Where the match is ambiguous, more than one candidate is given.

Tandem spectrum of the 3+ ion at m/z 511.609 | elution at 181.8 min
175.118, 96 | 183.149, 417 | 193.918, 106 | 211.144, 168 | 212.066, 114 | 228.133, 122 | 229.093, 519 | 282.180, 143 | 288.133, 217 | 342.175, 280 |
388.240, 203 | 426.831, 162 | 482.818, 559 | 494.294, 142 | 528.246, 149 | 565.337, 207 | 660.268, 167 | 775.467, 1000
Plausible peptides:
  NNLGEMVPLASFIK	90%
Modified residues: none | Calculated monoisotopic mass: 1531.8069 Da | Bond coverage: 6 of 13 | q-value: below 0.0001 | Protein's organism: Pseudomonas aeruginosa | Order not shown by the fragments: G4-E5, M6-V7, P8-L9, S11-K14
Peak annotations: 494.294 -> y4; 565.337 -> y5 +A; 775.467 -> y7 +PL; 388.240 -> y7(2+); 229.093 -> b2 +NN; 342.175 -> b3 +L; 528.246 -> b5 +GE; 212.066 -> b2-NH3; 183.149 -> int. PL-CO; 211.144 -> int. PL; 228.133 -> int. NL; 282.180 -> int. PLA

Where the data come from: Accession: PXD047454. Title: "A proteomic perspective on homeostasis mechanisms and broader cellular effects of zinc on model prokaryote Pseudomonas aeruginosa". The sample is from Pseudomonas aeruginosa PAO1. Cell pellets lysed in HEPES/SDS, benzonase, DTT/iodoacetamide, magnetic bead (SP3-like) clean-up, trypsin digestion; C18 nanoLC 240-min gradient on Q Exactive, DDA top10 and DIA 24 m/z windows. Experimental condition: material: cells; medium: M9 minimal medium; time: 16 h (mid-log phase). The enzyme used for digestion was trypsin. Instrument used: Q Exactive.